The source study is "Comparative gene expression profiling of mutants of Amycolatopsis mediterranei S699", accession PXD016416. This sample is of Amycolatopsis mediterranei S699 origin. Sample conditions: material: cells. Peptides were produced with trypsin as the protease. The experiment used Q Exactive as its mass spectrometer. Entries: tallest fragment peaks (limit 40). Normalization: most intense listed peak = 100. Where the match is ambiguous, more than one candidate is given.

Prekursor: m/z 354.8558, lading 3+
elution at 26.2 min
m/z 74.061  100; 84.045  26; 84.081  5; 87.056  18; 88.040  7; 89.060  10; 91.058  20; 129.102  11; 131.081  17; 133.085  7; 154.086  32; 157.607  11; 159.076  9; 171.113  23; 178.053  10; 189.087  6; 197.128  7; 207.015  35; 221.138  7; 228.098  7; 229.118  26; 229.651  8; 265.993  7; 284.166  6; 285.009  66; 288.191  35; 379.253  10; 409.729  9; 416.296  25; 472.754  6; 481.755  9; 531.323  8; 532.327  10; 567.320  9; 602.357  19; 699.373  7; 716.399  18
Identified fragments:
74.061	y1++
416.296	y3+
531.323	y4+
602.357	y5+
716.399	y6+
159.076	b2+
129.102	y1-H2O+
699.373	y6-NH3+
228.098	b3-H2O+
131.081	a2+
84.081	imm(K-NH3)
87.056	imm(N)
88.040	imm(D)
Possible identities:
#1 TGSTNADLRK (99%)
Molecular formula: C42H75N15O17
Theoretical neutral mass: 1061.5465 Da
Share of listed intensity explained: 39%
Bond coverage: 6 of 9
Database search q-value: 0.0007
Taxon: Amycolatopsis mediterranei
Neutral mass: 1061.546 Da
Stretches of unproven order: T1-G2, S3-T4, L8-R9